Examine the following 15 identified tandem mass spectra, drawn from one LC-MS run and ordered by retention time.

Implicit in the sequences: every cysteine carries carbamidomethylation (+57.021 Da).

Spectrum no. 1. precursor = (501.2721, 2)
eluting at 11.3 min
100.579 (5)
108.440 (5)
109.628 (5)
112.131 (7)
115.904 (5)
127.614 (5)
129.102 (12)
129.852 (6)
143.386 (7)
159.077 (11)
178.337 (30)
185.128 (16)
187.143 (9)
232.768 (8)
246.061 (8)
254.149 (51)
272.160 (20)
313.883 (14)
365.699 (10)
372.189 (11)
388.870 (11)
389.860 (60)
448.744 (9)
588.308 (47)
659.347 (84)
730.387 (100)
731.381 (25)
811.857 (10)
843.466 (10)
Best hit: ASIAAAQQNK
How sure: 90%
Formula: C41H72N14O15
Mass error: -0.5 ppm
Species: Vibrio cholerae
Precursor neutral mass: 1000.530 Da
Assignments: 129.102 y1-H2O, 159.077 b2, 185.128 int(IA), 254.149 b3-H2O, 272.160 b3, 365.699 y7(2+), 372.189 y3-NH3, 588.308 y5, 659.347 y6, 730.387 y7, 843.466 y8

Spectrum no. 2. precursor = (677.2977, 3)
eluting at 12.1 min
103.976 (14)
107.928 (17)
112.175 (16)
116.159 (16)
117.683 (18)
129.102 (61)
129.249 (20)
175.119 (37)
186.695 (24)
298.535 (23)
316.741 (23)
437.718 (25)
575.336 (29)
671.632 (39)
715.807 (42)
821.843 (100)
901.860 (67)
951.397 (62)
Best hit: KVCPDCSGHDEVDEARR
How sure: 90%
Formula: C79H128N28O31S2
Mass error: -1.4 ppm
Species: Vibrio cholerae
Precursor neutral mass: 2028.871 Da
Assignments: 175.119 y1, 437.718 y7(2+), 715.807 y12(2+), 821.843 y14(2+), 901.860 y15(2+), 951.397 y16(2+)

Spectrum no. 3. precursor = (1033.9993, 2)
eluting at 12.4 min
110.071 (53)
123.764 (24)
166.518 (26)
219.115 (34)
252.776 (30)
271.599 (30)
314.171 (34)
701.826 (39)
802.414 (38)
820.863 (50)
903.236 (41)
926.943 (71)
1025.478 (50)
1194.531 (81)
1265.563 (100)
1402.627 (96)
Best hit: VDVITHHANNTSQSASETR
How sure: 90%
Formula: C83H135N29O33
Mass error: +3.1 ppm
Species: Vibrio cholerae
Precursor neutral mass: 2065.984 Da
Assignments: 110.071 Imm-H, 314.171 b3, 701.826 y13(2+), 802.414 b7, 820.863 y15(2+), 926.943 y17(2+), 1025.478 p-NH3(2+), 1194.531 y11, 1265.563 y12, 1402.627 y13

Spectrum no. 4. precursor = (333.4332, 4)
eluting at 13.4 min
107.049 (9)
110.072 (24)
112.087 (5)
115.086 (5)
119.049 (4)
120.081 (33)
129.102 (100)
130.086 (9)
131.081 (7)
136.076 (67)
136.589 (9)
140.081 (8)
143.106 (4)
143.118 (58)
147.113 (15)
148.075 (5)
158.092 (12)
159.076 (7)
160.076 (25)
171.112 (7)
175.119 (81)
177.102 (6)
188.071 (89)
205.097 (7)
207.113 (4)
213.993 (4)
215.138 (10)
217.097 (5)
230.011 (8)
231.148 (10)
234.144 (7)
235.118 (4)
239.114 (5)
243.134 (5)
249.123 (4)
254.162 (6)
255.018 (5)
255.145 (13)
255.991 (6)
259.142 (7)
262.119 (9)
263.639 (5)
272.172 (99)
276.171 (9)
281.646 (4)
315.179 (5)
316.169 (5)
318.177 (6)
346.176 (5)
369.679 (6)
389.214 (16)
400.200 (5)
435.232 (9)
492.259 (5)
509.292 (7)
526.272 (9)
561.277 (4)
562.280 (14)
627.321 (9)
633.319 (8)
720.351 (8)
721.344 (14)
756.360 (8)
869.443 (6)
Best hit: GIYKLETHAGNK
How sure: 99%
Formula: C59H95N17O18
Mass error: -0.3 ppm
Species: Vibrio cholerae
Precursor neutral mass: 1329.704 Da
Assignments: 110.072 Imm-H, 129.102 y1-H2O, 130.086 y1-NH3, 131.081 y2(2+), 136.076 Imm-Y, 143.118 a2, 147.113 y1, 171.112 b2, 263.639 y5(2+), 316.169 b3-H2O, 318.177 y3, 369.679 y7-H2O(2+), 389.214 y4, 435.232 y8(2+), 526.272 y5, 627.321 y6, 756.360 y7, 869.443 y8

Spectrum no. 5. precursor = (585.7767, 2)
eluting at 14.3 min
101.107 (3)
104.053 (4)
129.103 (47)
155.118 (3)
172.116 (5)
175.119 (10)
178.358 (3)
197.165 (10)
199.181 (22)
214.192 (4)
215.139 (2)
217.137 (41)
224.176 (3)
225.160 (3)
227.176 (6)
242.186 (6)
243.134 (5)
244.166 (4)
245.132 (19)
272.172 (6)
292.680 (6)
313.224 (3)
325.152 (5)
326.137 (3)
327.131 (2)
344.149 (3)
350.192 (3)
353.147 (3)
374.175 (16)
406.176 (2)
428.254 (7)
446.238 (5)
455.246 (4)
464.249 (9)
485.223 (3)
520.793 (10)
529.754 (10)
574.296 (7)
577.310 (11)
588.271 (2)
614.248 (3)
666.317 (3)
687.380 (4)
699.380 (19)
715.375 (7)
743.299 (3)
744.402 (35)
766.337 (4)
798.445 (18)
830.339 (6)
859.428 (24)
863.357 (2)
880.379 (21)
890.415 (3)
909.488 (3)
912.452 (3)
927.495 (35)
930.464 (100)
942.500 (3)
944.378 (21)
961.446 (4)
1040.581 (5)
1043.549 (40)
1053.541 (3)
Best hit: LINSEEYM[Oxidation]R
How sure: 90%
Formula: C49H79N13O18S
Mass error: +0.1 ppm
Species: Vibrio cholerae
Precursor neutral mass: 1169.539 Da
Assignments: 104.053 Imm-M, 175.119 y1, 199.181 a2, 227.176 b2, 313.224 a3, 428.254 b4, 485.223 y3, 614.248 y4, 743.299 y5, 766.337 y6-CH4SO, 830.339 y6, 880.379 y7-CH4SO, 944.378 y7
Probable second peptide in the scan: KIADGLQAAER/2 at m/z 586.33, with 242.186 b2, 446.238 y4, 574.296 y5, 687.380 y6, 744.402 y7, 859.428 y8, 930.464 y9, 1043.549 y10

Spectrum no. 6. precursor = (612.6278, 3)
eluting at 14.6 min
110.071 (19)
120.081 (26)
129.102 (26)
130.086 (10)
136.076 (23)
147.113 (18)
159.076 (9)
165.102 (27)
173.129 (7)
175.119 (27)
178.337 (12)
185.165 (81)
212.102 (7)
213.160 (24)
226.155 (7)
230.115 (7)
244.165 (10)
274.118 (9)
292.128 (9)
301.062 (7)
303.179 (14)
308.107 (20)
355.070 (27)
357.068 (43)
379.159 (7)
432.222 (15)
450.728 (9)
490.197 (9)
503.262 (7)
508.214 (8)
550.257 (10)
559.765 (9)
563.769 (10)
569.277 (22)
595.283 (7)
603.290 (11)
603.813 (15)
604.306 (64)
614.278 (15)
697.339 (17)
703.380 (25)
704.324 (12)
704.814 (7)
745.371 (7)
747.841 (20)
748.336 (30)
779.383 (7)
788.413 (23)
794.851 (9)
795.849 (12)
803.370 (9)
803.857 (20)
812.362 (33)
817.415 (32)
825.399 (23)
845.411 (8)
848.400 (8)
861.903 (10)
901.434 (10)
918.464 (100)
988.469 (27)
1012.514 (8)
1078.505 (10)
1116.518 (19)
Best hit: LVESYQQYQQHEQR
How sure: 99%
Formula: C79H118N24O27
Mass error: +0.9 ppm
Species: Vibrio cholerae
Precursor neutral mass: 1834.862 Da
Assignments: 110.071 Imm-H, 136.076 Imm-Y, 175.119 y1, 185.165 a2, 213.160 b2, 303.179 y2, 379.159 int(SYQ), 432.222 y3, 550.257 y8-NH3(2+), 569.277 y4, 614.278 y9-NH3(2+), 697.339 y5, 704.324 y10(2+), 747.841 y11(2+), 748.336 y11(2+) M+1, 803.857 y12-NH3(2+), 812.362 y12(2+), 825.399 y6, 861.903 y13(2+), 988.469 y7, 1116.518 y8

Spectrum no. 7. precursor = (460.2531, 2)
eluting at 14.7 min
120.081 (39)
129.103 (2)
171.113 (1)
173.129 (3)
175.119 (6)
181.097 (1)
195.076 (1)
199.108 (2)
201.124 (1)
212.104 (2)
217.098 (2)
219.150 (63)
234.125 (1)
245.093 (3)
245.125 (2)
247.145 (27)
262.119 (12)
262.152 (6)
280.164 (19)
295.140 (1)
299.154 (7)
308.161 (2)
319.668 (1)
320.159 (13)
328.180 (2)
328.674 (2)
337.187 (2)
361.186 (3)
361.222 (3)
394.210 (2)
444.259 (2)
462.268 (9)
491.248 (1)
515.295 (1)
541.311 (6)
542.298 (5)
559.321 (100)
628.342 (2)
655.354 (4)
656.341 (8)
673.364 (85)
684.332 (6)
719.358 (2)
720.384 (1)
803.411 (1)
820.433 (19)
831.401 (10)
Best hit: VFNPTVSR
How sure: 99%
Formula: C41H66N12O12
Mass error: -0.7 ppm
Species: Vibrio cholerae
Precursor neutral mass: 918.492 Da
Assignments: 120.081 Imm-F, 171.113 int(PT-CO), 173.129 int(TV-CO), 175.119 y1, 181.097 int(PT-H2O), 199.108 int(PT), 201.124 int(TV), 212.104 int(NP), 219.150 a2, 234.125 int(FN-CO), 245.125 y2-NH3, 247.145 b2, 262.119 int(FN), 262.152 y2, 280.164 y5(2+), 328.180 y6-H2O(2+), 328.674 y6-NH3(2+), 337.187 y6(2+), 361.186 b3, 361.222 y3, 444.259 y4-H2O, 462.268 y4, 541.311 y5-H2O, 542.298 y5-NH3, 559.321 y5, 655.354 y6-H2O, 656.341 y6-NH3, 673.364 y6, 803.411 y7-NH3, 820.433 y7

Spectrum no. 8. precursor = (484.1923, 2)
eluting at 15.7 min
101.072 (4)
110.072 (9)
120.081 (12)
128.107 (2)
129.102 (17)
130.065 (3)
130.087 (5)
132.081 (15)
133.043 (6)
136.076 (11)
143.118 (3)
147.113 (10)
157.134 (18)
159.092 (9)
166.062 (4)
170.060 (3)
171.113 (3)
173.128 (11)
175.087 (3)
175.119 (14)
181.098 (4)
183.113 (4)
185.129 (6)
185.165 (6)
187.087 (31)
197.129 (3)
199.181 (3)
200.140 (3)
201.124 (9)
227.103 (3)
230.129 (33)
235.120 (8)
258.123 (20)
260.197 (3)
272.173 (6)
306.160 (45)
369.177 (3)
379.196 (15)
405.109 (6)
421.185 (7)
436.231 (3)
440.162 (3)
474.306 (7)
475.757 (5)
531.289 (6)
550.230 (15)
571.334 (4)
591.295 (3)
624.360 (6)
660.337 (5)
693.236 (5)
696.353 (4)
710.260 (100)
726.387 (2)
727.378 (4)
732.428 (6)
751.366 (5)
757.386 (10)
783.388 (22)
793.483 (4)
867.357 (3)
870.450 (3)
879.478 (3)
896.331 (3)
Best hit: AWCEDMR
How sure: 99%
Formula: C39H58N12O13S2
Mass error: +1.3 ppm
Species: Vibrio cholerae
Precursor neutral mass: 966.370 Da
Assignments: 133.043 Imm-C(cam), 159.092 Imm-W, 175.119 y1, 230.129 a2, 258.123 b2, 306.160 y2, 405.109 int(CED), 421.185 y3, 440.162 y6-NH3(2+), 550.230 y4, 693.236 y5-NH3, 710.260 y5, 896.331 y6

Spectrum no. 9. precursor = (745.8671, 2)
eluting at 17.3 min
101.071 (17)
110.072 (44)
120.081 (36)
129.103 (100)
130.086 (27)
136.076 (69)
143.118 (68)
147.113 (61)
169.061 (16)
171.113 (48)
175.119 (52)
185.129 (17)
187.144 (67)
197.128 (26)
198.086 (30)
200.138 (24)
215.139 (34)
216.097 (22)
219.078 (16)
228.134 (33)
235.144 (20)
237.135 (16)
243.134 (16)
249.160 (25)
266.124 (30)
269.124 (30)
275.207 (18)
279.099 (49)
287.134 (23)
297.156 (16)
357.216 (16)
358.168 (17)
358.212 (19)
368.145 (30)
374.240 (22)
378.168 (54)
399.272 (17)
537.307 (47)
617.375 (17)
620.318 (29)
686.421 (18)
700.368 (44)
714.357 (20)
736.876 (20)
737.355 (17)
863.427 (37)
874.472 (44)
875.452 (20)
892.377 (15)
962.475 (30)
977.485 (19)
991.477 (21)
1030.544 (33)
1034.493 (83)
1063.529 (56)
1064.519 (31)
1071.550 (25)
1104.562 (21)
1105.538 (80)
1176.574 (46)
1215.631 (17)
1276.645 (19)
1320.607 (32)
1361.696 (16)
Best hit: VAGSAAGNYYYQVK
How sure: 99%
Formula: C68H99N17O21
Mass error: -0.3 ppm
Species: Vibrio cholerae
Precursor neutral mass: 1489.720 Da
Assignments: 101.071 Imm-Q, 129.103 y1-H2O, 130.086 y1-NH3, 136.076 Imm-Y, 143.118 a2, 147.113 y1, 171.113 b2, 198.086 int(AGS-H2O), 200.138 a3, 216.097 int(AGS), 228.134 b3, 287.134 int(AGSA), 297.156 b4-H2O, 357.216 y3-NH3, 374.240 y3, 537.307 y4, 700.368 y5, 736.876 p-H2O(2+), 737.355 p-NH3(2+), 863.427 y6, 977.485 y7, 1034.493 y8, 1105.538 y9, 1176.574 y10, 1320.607 y12

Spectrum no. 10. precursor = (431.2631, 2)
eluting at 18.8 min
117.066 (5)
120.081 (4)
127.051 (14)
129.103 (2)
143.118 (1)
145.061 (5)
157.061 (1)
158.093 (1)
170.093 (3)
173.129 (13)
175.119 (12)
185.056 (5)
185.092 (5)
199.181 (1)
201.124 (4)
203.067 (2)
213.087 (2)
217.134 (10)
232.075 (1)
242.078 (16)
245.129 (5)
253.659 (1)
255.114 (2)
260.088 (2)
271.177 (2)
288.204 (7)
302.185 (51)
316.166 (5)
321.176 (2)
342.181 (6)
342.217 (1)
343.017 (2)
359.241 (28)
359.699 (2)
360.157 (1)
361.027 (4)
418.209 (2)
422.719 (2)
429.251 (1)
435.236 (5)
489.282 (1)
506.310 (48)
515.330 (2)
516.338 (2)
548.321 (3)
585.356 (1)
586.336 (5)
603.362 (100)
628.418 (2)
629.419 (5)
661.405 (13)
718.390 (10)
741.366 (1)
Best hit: TVLLPYR
How sure: 90%
Formula: C41H68N10O10
Mass error: -0.4 ppm
Species: Vibrio cholerae
Precursor neutral mass: 860.512 Da
Assignments: 158.093 y1-NH3, 173.129 a2, 175.119 y1, 201.124 b2, 418.209 y3-NH3, 435.236 y3, 548.321 y4, 661.405 y5
Probable second peptide in the scan: GSDPFALR/2 at m/z 431.72, with 145.061 b2, 260.088 b3, 288.204 y2, 359.241 y3, 506.310 y4, 603.362 y5, 718.390 y6

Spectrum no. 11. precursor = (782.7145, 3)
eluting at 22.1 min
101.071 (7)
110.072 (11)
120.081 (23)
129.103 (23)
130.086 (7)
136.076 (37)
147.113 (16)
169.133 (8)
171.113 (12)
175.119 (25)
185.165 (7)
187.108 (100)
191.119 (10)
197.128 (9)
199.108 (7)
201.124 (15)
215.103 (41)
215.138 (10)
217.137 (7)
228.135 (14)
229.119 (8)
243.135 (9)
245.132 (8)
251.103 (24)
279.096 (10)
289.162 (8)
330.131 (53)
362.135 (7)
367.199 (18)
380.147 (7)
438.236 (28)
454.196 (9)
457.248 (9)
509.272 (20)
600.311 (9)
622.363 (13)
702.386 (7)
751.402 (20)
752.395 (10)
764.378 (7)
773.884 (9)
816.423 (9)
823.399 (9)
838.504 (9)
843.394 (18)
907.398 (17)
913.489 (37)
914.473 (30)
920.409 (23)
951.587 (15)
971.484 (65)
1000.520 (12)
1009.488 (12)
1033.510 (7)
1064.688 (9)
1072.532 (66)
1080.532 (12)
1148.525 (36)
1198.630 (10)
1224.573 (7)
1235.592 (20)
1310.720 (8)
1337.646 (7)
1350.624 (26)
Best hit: RPFCIMDIDPTSPNATNLGAR
How sure: 90%
Formula: C99H160N30O32S2
Mass error: -1.7 ppm
Species: Vibrio cholerae
Precursor neutral mass: 2345.122 Da
Assignments: 120.081 Imm-F, 175.119 y1, 457.248 y9(2+), 702.386 y7, 816.423 y8, 913.489 y9, 920.409 b7, 1000.520 y10, 1033.510 b8, 1148.525 b9, 1198.630 y12
Probable second peptide in the scan: DVDYTGYELAAGYK/2 at m/z 782.86, with 147.113 y1, 215.103 b2, 330.131 b3, 367.199 y3, 438.236 y4, 509.272 y5, 751.402 y7, 971.484 y9, 1072.532 y10, 1235.592 y11, 1350.624 y12

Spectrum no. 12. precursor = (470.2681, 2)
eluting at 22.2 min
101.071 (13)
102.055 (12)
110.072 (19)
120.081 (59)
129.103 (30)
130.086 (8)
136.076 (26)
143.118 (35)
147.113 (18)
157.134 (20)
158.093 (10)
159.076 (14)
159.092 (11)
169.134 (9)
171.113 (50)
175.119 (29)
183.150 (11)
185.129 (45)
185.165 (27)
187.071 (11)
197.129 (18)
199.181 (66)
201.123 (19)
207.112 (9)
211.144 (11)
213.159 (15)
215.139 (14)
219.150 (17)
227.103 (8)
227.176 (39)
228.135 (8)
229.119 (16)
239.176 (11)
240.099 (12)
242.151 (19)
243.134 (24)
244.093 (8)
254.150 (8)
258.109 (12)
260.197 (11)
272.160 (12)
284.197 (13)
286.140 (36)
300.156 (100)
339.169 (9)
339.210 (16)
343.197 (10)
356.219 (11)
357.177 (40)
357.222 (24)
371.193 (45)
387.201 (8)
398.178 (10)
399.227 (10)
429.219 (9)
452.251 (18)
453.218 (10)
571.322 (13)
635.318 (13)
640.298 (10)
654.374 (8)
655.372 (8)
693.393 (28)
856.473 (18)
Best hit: FVLEYLR
How sure: 90%
Formula: C46H70N10O11
Mass error: -1.0 ppm
Species: Vibrio cholerae
Precursor neutral mass: 938.522 Da
Assignments: 102.055 Imm-E, 120.081 Imm-F, 136.076 Imm-Y, 158.093 y1-NH3, 175.119 y1, 219.150 a2, 693.393 y5

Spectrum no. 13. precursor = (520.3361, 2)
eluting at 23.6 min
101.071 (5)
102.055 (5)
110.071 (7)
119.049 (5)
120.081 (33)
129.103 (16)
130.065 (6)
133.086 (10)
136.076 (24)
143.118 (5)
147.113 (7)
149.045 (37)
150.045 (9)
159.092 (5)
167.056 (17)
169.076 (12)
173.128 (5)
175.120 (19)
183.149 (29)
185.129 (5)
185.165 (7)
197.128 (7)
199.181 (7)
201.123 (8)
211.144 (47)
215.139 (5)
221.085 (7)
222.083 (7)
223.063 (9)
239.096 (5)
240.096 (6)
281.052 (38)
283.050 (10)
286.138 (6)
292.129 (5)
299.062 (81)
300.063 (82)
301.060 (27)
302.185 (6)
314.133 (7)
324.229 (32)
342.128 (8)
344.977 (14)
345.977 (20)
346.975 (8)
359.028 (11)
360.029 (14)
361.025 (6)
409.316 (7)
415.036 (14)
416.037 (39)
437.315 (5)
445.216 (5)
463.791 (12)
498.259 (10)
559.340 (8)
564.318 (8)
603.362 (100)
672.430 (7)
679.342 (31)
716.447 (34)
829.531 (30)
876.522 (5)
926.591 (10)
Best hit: LPIIPAIFR
How sure: 99%
Formula: C52H86N12O10
Mass error: -1.3 ppm
Species: Vibrio cholerae
Precursor neutral mass: 1038.658 Da
Assignments: 120.081 Imm-F, 175.120 y1, 183.149 a2, 211.144 b2, 302.185 y5(2+), 324.229 b3, 409.316 a4, 437.315 b4, 463.791 y8(2+), 603.362 y5, 716.447 y6, 829.531 y7, 926.591 y8

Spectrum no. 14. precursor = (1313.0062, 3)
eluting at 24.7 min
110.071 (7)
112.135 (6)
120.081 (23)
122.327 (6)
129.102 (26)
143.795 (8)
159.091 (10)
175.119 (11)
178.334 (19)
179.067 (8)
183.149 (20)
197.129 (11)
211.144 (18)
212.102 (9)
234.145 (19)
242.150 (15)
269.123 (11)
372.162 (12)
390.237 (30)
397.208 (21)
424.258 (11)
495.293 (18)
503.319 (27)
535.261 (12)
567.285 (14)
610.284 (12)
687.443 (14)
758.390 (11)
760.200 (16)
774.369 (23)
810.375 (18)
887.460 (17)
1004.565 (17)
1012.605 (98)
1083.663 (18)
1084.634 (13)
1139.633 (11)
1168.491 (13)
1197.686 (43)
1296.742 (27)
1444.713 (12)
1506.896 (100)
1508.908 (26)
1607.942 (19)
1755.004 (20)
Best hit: LTAADM[Oxidation]QGGCFTISSLGGIGGTAFTPIVNAPEVAILGVSK
How sure: 90%
Formula: C173H282N44O56S2
Mass error: -1.1 ppm
Species: Vibrio cholerae
Precursor neutral mass: 3935.997 Da
Assignments: 120.081 Imm-F, 129.102 y1-H2O, 183.149 int(PI-CO), 197.129 b2-H2O, 211.144 int(PI), 234.145 y2, 390.237 y4, 397.208 int(APEV), 424.258 int(PIVN), 495.293 int(PIVNA), 503.319 y5, 687.443 y7, 1012.605 y10, 1168.491 b11, 1197.686 y12, 1296.742 y13, 1506.896 y15, 1607.942 y16, 1755.004 y17

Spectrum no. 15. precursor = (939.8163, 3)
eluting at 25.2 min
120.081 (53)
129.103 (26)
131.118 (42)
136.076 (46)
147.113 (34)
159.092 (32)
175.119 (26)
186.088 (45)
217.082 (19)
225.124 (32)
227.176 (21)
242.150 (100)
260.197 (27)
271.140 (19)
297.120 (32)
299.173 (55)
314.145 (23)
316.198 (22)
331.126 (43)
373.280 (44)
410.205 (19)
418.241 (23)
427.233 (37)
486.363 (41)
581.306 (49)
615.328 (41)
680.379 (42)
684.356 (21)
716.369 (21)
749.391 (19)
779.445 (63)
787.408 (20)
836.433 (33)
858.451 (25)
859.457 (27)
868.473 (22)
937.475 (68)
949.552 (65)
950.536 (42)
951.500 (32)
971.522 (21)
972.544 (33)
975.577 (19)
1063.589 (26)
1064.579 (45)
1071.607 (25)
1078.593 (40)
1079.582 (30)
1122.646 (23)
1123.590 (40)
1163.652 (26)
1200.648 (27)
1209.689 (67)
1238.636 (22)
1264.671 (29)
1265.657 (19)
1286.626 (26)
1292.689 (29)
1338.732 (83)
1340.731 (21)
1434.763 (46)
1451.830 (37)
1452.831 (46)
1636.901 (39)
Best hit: ALIDAELAALAEENEWEGIVVYGSVR
How sure: 90%
Formula: C126H197N31O42
Mass error: +1.4 ppm
Species: Vibrio cholerae
Precursor neutral mass: 2816.427 Da
Assignments: 136.076 Imm-Y, 159.092 Imm-W, 175.119 y1, 418.241 y4, 581.306 y5, 680.379 y6, 779.445 y7, 868.473 b9, 949.552 y9, 1078.593 y10, 1264.671 y11, 1292.689 b13-H2O
Probable second peptide in the scan: LQGQIESFDQFVILLK/2 at m/z 939.52, with 147.113 y1, 242.150 b2, 260.197 y2, 299.173 b3, 373.280 y3, 427.233 b4, 486.363 y4, 1209.689 y10, 1338.732 y11, 1636.901 y14

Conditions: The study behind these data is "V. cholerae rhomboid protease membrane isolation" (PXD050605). This sample is of Vibrio cholerae O1 biovar El Tor str. N16961 origin. Sample details: strain: N16961; material: membrane fraction; fraction: gel band 10. Digestion of the proteins employed trypsin. Which instrument? Orbitrap Fusion Lumos.